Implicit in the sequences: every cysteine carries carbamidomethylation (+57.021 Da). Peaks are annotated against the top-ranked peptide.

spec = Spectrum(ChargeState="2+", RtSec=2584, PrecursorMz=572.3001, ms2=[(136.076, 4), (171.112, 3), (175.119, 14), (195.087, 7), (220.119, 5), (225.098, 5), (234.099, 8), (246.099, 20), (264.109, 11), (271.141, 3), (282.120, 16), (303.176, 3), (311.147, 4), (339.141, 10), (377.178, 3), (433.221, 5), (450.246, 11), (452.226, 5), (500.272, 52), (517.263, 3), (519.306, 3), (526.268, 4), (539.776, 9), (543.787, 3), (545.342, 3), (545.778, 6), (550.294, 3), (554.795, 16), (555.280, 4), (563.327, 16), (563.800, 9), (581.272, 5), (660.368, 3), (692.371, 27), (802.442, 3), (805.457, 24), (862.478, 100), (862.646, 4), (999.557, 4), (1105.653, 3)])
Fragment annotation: 175.119 (y1 +R), 303.176 (y2 +Q), 450.246 (y3 +F), 563.327 (y4 +I), 692.371 (y5 +E), 805.457 (y6 +L), 862.478 (y7 +G), 500.272 (y8++ +H), 543.787 (y9++ +S), 282.120 (b3 +GSH), 339.141 (b4 +G), 452.226 (b5 +L), 581.272 (b6 +E), 433.221 (y3-NH3), 264.109 (b3-H2O), 311.147 (a4), 171.112 (int GL), 195.087 (int HG), 225.098 (int SH)
Hits:
* GSHGLEIFQR (99%)
Monoisotopic mass: 1142.5833 Da
Mass error: +2.1 ppm
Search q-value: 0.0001
Observed mass: 1142.586 Da

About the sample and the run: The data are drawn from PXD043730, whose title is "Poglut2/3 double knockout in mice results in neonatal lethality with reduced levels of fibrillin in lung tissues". Taxonomy: Mus musculus. enzyme=trypsin. Peptides were fragmented with HCD and the spectra were recorded on Q Exactive.